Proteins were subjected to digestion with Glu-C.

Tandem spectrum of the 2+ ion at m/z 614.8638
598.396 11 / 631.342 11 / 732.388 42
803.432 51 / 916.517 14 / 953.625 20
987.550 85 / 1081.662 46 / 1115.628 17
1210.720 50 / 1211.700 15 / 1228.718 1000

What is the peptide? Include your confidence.
1) LKALATQKVQE | very strong

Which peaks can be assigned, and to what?
- 631.342: y5
- 732.388: y6 +T
- 803.432: y7 +A
- 916.517: y8 +L
- 987.550: y9 +A
- 1115.628: y10 +K
- 598.396: b6
- 953.625: b9 +QKV
- 1081.662: b10 +Q

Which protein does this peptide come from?
Tryptophan--tRNA ligase, cytoplasmic (wars-1, G5EDY2), residues 377 to 387.

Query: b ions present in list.
b6, b9 and b10.

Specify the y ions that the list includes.
y5, y6, y7, y8, y9 and y10.